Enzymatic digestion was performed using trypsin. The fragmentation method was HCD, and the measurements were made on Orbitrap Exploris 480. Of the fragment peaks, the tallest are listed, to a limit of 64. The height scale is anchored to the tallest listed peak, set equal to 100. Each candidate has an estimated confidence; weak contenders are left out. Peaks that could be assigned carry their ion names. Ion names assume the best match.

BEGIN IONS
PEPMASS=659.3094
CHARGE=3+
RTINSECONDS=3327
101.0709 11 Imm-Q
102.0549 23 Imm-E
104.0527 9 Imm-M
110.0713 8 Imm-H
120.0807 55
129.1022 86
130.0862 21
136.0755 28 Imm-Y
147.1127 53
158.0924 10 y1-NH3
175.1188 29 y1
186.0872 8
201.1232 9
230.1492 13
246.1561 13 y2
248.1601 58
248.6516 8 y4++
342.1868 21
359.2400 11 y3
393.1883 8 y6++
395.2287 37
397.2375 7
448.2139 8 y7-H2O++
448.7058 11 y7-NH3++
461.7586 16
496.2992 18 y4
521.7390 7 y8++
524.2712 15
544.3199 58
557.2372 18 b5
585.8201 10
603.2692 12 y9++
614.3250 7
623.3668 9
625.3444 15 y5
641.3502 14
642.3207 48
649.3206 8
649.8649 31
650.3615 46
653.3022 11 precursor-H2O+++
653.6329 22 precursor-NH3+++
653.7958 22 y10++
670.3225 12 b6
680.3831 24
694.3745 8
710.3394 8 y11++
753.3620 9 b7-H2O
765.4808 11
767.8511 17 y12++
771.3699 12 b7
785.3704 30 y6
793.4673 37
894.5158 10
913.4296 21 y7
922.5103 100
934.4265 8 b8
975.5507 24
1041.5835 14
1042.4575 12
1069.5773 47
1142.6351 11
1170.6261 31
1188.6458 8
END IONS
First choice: [-17.0265]-QAMKDITYEQC[+57.0215]EHLAR
Reliability: fairly high
Next best: none
PTMs: cyclisation to pyroglutamate on the N-terminus and carbamidomethylation on C11
Molecular formula: C83H130N24O28S2
Theoretical neutral mass: 1974.8928 Da
Precursor mass error: +6.9 ppm
Bonds covered: 12 of 15
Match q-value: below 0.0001
Neutral mass: 1974.906 Da
Order not fixed by the main ion series: Q1-K4
Another precursor seems to contribute: NARPALGIEFTK, 2+, precursor 658.87. Ions: y1 147.1127, b2 186.0872, y2 248.1601, b3 342.1868, y3 395.2287, y4 524.2712, b7 680.3831, y6 694.3745, b8 793.4673, b9 922.5103, y9 975.5507, b10 1069.5773, b11 1170.6261